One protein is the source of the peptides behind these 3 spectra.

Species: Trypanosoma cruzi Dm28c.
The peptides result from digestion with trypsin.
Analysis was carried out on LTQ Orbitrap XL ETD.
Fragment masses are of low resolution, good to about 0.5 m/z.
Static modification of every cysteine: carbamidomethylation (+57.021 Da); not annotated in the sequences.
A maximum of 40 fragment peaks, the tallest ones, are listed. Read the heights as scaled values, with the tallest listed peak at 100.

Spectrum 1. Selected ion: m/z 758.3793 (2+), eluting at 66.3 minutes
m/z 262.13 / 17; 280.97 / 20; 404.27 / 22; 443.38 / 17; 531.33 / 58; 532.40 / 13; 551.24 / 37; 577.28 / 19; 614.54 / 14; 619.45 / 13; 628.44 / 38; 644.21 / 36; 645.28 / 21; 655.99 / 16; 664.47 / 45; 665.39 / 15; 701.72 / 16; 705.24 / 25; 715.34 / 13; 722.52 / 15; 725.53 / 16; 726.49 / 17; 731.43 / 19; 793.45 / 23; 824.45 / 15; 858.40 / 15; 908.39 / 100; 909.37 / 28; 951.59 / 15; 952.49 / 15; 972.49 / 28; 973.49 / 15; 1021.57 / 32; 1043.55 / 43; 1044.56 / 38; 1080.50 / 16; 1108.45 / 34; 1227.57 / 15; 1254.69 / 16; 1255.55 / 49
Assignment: IFFSLDELM(ox)AASR
Match probability: 0.99
Fragment ions: [(262.13, "y2"), (404.27, "y4"), (551.24, "y5"), (664.47, "y6"), (793.45, "y7"), (908.39, "y8"), (1021.57, "y9"), (1108.45, "y10"), (1255.55, "y11"), (628.44, "y11²⁺"), (701.72, "y12²⁺"), (1254.69, "b11"), (619.45, "y11-H2O²⁺"), (705.24, "b6-H2O"), (824.45, "a7"), (665.39, "y6 iso1"), (909.37, "y8 iso1")]

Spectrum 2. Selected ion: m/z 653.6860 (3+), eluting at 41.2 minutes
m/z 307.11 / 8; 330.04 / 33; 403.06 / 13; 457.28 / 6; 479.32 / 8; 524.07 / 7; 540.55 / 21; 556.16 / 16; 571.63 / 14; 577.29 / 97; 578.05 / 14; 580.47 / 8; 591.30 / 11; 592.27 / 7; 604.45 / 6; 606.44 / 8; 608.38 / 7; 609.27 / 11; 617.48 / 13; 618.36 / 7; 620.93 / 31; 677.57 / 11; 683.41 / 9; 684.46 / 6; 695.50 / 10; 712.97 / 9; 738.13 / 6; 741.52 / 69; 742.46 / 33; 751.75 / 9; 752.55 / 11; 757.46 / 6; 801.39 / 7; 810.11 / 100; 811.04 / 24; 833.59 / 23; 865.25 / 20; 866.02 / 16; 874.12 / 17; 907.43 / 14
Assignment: VLQHGASSQRPDLIYFK
Match probability: 0.99
Fragment ions: [(457.28, "y3"), (683.41, "y5"), (677.57, "y11²⁺"), (712.97, "y12²⁺"), (741.52, "y13²⁺"), (810.11, "y14²⁺"), (540.55, "y14³⁺"), (874.12, "y15²⁺"), (620.93, "y16³⁺"), (606.44, "b6"), (695.50, "b13²⁺"), (751.75, "b14²⁺"), (833.59, "b15²⁺"), (556.16, "b15³⁺"), (907.43, "b16²⁺")]

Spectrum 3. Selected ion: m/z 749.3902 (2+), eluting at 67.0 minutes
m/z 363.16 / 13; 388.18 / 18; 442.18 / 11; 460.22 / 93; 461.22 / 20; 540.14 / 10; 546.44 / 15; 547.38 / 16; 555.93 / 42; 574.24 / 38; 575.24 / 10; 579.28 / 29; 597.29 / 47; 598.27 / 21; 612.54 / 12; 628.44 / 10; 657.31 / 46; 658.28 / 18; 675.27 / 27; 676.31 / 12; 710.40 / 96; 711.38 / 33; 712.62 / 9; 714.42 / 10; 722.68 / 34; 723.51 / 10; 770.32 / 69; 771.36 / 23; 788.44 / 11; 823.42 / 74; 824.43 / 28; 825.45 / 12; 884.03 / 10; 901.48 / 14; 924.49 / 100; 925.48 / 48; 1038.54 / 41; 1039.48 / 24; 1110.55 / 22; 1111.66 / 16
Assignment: (pyro)-QYIWTILHPSEK
Match probability: 0.99
Fragment ions: [(363.16, "y3"), (460.22, "y4"), (597.29, "y5"), (710.40, "y6"), (823.42, "y7"), (924.49, "y8"), (1110.55, "y9"), (555.93, "y9²⁺"), (612.54, "y10²⁺"), (388.18, "b3"), (574.24, "b4"), (675.27, "b5"), (788.44, "b6"), (901.48, "b7"), (1038.54, "b8"), (442.18, "y4-H2O"), (579.28, "y5-H2O"), (657.31, "b5-H2O"), (461.22, "y4 iso1"), (575.24, "b4 iso1"), (598.27, "y5 iso1"), (676.31, "b5 iso1"), (711.38, "y6 iso1"), (824.43, "y7 iso1"), (925.48, "y8 iso1"), (1039.48, "b8 iso1"), (1111.66, "y9 iso1")]

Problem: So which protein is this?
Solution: C3H1-type domain-containing protein (TCDM_11532, V5B059).

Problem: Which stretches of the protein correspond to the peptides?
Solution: IFFSLDELMAASR (723-735), QYIWTILHPSEK (753-764), VLQHGASSQRPDLIYFK (860-876).

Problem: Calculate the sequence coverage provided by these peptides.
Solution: Coverage by residue: 42 of 1031 (4%).